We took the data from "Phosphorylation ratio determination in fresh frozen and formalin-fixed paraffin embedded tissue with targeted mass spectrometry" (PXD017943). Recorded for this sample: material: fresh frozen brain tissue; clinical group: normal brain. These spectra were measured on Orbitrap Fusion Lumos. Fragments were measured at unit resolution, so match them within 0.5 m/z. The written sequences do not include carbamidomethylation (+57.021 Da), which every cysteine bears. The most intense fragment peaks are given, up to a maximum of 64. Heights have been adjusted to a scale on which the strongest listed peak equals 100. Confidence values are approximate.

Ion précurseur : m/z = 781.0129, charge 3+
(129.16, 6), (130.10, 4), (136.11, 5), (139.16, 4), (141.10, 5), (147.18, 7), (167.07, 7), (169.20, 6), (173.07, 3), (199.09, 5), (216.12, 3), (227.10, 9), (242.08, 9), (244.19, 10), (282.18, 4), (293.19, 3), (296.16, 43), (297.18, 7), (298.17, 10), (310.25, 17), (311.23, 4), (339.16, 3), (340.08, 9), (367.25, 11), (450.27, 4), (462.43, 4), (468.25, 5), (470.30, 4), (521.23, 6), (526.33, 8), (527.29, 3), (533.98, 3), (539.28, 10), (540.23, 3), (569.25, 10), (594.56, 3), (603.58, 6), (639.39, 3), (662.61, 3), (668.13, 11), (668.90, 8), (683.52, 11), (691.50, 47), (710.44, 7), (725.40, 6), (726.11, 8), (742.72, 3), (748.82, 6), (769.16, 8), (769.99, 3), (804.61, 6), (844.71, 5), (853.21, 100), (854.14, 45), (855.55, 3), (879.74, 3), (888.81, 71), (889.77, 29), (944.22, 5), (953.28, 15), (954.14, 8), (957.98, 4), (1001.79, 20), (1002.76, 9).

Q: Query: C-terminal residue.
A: K = lysine.

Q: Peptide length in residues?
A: Number of residues: 21.

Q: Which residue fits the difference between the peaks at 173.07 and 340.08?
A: They sit 167.01 apart, and that matches serine (S) with phosphorylation (residue mass 167.00).

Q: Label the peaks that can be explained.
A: y1 (147.18) | y2 (310.25) | y4 (526.33) | y5 (639.39) | y6 (710.44) | y12^2+ (725.40) | y13^2+ (769.16) | y14^2+ (804.61) | y15^2+ (853.21) | y15^3+ (569.25) | y16^2+ (888.81) | y17^2+ (953.28) | y18^2+ (1001.79) | b2 (173.07) | b3 (340.08) | y1-H2O (129.16) | y2-NH3 (293.19) | y19-H3PO4^3+ (691.50) | b3-H3PO4 (242.08) | b4-H3PO4 (339.16) | b5-H3PO4 (468.25) | b6-H3PO4 (539.28) | y11-H2O^2+ or y18^3+ (668.13) | immonium Y (136.11) | y4 M+1 (527.29) | b6-H3PO4 M+1 (540.23)

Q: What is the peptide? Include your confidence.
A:
- DGS[Phospho]PEAPASPEREEVALSEYK (confident, 99%)